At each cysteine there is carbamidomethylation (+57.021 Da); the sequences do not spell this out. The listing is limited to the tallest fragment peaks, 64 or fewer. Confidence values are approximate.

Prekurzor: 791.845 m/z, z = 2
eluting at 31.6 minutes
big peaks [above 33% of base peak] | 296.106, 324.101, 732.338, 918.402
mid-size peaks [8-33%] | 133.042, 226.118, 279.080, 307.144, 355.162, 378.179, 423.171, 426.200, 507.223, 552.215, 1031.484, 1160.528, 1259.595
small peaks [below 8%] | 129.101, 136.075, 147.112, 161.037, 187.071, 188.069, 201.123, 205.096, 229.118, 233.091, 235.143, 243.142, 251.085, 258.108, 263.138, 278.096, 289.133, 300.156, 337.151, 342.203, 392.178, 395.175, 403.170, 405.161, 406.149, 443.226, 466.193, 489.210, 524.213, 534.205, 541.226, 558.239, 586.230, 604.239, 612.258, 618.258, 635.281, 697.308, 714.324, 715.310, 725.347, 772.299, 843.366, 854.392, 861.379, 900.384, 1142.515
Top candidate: CYVELGEPQEACK 0.99
Modified residues: only the fixed ones; Intensity explained: 88%; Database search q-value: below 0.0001; Source protein: Regulator of microtubule dynamics protein 2 (Rmdn2, Q8BSE0); Protein's organism: Mus musculus; Observed mass: 1581.675 Da
Fragment ions:
- y1-H2O, 129.10
- a1, 133.04
- immonium Y, 136.08
- y1, 147.11
- GE internal, 187.07
- VE-CO internal, 201.12
- PQ internal, 226.12
- VE internal, 229.12
- YV-CO internal, 235.14
- QE internal, 258.11
- YV internal, 263.14
- y2-H2O, 289.13
- a2, 296.11
- ELG internal, 300.16
- y2, 307.14
- b2, 324.10
- EPQ-H2O internal, 337.15
- VEL internal, 342.20
- EPQ internal, 355.16
- y3, 378.18
- a3, 395.18
- b3-H2O, 405.16
- b3, 423.17
- PQEA internal, 426.20
- y4-H2O, 489.21
- y4, 507.22
- b4-H2O, 534.21
- b4, 552.22
- PQEAC internal, 586.23
- y5-NH3, 618.26
- y5, 635.28
- y6-H2O, 714.32
- y6-NH3, 715.31
- y6, 732.34
- y7-H2O, 843.37
- y7, 861.38
- y8-H2O, 900.38
- y8, 918.40
- y9, 1031.48
- y10-H2O, 1142.52
- y10, 1160.53
- y11, 1259.60

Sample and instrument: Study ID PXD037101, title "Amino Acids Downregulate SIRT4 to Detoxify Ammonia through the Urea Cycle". Material from Mus musculus was analysed. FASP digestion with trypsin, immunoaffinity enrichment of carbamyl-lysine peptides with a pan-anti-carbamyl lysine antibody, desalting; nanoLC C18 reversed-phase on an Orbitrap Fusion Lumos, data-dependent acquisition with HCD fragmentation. Conditions of this sample: material: liver; extract: carbamyl-lysine peptide immunoenrichment. Digested with trypsin. The fragmentation method was HCD, and the measurements were made on Orbitrap Fusion Lumos.